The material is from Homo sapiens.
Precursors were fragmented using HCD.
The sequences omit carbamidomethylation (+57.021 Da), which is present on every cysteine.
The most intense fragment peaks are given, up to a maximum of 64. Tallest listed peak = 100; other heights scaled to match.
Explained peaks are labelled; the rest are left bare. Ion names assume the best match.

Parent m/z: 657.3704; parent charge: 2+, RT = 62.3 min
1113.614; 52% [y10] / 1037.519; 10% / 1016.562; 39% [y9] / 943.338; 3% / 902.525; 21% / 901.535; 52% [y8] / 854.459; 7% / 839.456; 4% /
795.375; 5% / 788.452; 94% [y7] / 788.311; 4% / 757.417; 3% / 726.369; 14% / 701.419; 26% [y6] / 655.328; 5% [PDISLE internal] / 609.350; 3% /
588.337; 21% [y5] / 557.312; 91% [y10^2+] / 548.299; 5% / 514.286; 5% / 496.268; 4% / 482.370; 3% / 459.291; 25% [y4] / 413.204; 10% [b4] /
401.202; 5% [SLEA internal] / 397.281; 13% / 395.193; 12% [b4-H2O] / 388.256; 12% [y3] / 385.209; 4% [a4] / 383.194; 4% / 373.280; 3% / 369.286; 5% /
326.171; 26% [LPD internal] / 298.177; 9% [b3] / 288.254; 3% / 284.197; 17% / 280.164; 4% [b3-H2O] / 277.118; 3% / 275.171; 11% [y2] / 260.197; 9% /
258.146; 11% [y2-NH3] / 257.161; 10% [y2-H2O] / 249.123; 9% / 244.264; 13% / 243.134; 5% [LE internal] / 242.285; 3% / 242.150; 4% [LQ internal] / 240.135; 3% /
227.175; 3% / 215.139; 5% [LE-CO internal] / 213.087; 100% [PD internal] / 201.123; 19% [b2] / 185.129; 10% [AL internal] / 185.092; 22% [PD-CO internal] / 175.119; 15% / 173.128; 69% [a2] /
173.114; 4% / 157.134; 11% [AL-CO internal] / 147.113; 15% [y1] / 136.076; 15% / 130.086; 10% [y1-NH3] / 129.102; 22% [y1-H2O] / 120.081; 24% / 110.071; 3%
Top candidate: SLPDISLEALQK (secure)
Mods: none
Calculated mass: 1312.7238 Da
Share of listed intensity explained: 77%
Cleavages seen: 10 of 11
Neutral mass: 1312.726 Da